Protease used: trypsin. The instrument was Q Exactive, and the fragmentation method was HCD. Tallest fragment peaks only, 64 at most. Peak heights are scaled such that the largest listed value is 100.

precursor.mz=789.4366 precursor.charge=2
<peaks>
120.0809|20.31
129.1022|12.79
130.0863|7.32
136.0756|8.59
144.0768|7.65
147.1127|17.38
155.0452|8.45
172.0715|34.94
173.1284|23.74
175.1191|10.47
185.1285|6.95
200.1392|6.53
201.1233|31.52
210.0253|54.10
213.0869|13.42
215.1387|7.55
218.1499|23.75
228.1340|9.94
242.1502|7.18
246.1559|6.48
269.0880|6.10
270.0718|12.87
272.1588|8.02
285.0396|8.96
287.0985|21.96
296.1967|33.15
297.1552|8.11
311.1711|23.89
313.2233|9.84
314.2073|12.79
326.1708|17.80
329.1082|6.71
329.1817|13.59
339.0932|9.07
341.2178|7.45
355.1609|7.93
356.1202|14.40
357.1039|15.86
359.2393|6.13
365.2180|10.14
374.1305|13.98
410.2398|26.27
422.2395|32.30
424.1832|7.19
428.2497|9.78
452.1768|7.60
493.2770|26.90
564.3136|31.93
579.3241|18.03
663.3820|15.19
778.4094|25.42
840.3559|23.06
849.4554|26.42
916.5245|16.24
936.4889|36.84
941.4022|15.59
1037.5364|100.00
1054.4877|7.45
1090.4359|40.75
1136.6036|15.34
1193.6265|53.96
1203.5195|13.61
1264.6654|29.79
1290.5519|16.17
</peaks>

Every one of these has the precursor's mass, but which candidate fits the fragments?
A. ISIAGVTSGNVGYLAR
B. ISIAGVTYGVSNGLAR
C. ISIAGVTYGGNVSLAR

ISIAGVTSGNVGYLAR, listed as A.

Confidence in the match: almost certain
Fragment annotation: 136.08 = immonium Y; 173.13 = a2; 175.12 = y1; 201.12 = b2; 228.13 = internal AGV; 242.15 = internal IAG; 246.16 = y2; 272.16 = internal SIA; 296.20 = b3-H2O; 314.21 = b3; 329.18 = internal SIAG; 341.22 = internal IAGV; 359.24 = y3; 579.32 = y5; 849.46 = y8; 936.49 = y9; 1037.54 = y10; 1136.60 = y11; 1193.63 = y12; 1264.67 = y13